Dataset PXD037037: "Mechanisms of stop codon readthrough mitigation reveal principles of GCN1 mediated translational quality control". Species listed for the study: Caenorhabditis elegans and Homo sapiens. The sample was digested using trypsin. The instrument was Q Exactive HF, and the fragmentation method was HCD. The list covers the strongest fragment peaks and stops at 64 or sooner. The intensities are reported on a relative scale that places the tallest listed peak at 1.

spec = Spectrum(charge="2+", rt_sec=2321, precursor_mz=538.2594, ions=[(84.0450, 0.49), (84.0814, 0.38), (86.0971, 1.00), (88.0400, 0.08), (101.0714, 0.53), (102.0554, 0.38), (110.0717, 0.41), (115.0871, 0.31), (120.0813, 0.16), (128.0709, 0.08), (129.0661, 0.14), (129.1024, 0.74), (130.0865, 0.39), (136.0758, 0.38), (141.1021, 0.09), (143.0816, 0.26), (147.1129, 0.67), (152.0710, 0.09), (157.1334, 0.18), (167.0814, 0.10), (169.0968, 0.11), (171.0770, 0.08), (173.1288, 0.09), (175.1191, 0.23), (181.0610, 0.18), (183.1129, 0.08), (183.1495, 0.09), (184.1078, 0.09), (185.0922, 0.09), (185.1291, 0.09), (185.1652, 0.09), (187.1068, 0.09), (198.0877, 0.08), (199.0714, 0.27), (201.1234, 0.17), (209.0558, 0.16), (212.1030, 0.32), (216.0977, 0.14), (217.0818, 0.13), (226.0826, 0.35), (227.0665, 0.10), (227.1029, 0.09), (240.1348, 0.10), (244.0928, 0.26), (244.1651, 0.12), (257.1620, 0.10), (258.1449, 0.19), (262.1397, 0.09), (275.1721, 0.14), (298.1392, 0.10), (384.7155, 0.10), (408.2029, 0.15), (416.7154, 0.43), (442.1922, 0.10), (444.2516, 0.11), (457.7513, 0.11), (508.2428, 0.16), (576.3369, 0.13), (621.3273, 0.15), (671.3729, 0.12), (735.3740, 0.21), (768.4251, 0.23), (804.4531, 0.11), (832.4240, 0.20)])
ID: ENPNIDM[+15.9949]VK (near certain, 99%)
Theoretical neutral mass: 1074.5016 Da
Mass error: +2.5 ppm
Share of listed intensity explained: 50%
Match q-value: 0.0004
Protein: Alpha-1,4 glucan phosphorylase (pygl-1, Q9N5U1)
Position in protein: 630-638
Organism: Caenorhabditis elegans
Observed mass: 1074.504 Da
Identified fragments: 86.0971 = immonium L/I | 129.1024 = y1-H2O | 147.1129 = y1 | 84.0450 = immonium E-H2O | 416.7154 = y7^2+ | 130.0865 = y1-NH3 | 84.0814 = immonium K-NH3 | 102.0554 = a1 | 226.0826 = b2-H2O | 244.0928 = b2 | 768.4251 = y7-CH4SO | 735.3740 = y6 | 832.4240 = y7 | 508.2428 = y4 | 408.2029 = y7-NH3^2+ | 621.3273 = y5 | 216.0977 = a2 | 671.3729 = y6-CH4SO | 384.7155 = y7-CH4SO^2+ | 227.0665 = b2-NH3 | 88.0400 = immonium D